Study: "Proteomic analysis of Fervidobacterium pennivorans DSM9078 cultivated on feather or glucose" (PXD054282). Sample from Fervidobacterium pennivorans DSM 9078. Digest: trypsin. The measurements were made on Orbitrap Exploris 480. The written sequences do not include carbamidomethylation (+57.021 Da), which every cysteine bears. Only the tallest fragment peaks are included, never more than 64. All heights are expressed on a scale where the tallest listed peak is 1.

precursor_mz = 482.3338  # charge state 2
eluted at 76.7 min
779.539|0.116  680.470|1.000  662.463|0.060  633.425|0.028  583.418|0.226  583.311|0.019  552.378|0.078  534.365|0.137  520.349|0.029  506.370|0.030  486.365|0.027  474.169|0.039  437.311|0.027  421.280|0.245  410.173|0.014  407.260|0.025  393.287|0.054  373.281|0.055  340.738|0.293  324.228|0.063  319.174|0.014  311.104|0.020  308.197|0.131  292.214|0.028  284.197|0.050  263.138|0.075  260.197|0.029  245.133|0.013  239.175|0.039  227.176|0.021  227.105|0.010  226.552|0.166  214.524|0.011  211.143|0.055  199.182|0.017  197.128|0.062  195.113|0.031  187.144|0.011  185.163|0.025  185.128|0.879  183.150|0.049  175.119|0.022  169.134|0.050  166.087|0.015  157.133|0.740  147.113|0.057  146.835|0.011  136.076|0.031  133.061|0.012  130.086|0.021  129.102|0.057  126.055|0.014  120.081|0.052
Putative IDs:
- ALVPPIILK - 0.99
Mods: none; Molecular formula: C48H86N10O10; Monoisotopic mass: 962.6528 Da; Error: +0.2 ppm; Explained intensity: 83%; Species: Fervidobacterium pennivorans; Neutral mass: 962.653 Da; Cleavage: one end was not made by the enzyme; Order taken from the database: A1-L2
Explained peaks: 129.10: y1-H2O | 130.09: y1-NH3 | 147.11: y1 | 157.13: a2 | 169.13: internal VP-CO | 183.15: internal PI-CO | 185.13: b2 | 195.11: internal PP | 197.13: internal VP | 199.18: internal II-CO | 211.14: internal PI | 227.18: internal II | 260.20: y2 | 284.20: b3 | 292.21: y5 2+ | 308.20: internal PPI | 324.23: internal PII | 340.74: y6 2+ | 373.28: y3 | 421.28: internal PPII | 437.31: internal PIIL | 486.37: y4 | 534.37: internal PPIIL | 583.42: y5 | 680.47: y6 | 779.54: y7